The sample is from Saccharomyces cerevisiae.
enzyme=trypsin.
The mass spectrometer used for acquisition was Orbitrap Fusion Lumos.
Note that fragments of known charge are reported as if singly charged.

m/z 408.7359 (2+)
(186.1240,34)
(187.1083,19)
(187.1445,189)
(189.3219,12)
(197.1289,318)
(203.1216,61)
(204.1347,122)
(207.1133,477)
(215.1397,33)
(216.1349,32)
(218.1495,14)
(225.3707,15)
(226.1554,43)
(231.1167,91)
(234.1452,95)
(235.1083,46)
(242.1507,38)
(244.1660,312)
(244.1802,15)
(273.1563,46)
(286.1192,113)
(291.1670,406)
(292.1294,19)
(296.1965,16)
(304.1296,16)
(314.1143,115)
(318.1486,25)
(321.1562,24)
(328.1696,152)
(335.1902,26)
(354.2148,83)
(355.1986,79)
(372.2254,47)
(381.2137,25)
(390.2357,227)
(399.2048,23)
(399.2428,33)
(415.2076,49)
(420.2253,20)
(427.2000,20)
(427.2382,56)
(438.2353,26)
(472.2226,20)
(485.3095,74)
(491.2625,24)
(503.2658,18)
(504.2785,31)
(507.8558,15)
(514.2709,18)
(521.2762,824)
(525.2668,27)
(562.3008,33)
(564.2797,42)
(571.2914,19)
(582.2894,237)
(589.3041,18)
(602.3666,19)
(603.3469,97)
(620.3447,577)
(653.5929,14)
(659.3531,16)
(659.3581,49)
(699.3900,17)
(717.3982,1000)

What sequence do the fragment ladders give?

The precursor's neutral mass is 815.457 Da, given m/z 408.7359 and charge 2+.

Reading from the C-terminal end, the y series starts at water plus a proton (19.018):
y2 204.1347: +185.1169 = a gap, perhaps G + K
y3 291.1670: +87.0323 = S
y4 390.2357: +99.0687 = V
y5 521.2762: +131.0405 = M
y6 620.3447: +99.0685 = V
y7 717.3982: +97.0535 = P
Last y ion to MH+: 99.07 = V

The b ions, taken from the N-terminus, build up from a proton (1.007):
b2 197.1289: +196.1216 = a gap, perhaps P + V
b3 296.1965: +99.0676 = V
b4 427.2382: +131.0417 = M

Combined: VPVMVS<gap 185.1169>. These steps give only the mass of each gap.

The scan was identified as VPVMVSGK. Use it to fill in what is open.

185.1169: GK, 185.116 by calculation
The whole peptide comes to 815.458 Da, against 815.457 measured.

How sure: 0.99
Identified fragments: 186.1240: y_2-18, 187.1083: y_2-17, 197.1289: b_2, 203.1216: int VM-28, 204.1347: y_2, 231.1167: int VM, 273.1563: y_3-18, 291.1670: y_3, 296.1965: b_3, 318.1486: int MVS, 328.1696: int PVM, 372.2254: y_4-18, 390.2357: y_4, 399.2428: a_4, 427.2382: b_4, 503.2658: y_5-18, 514.2709: int PVMVS, 521.2762: y_5, 571.2914: int PVMVSG, 620.3447: y_6, 699.3900: y_7-18, 717.3982: y_7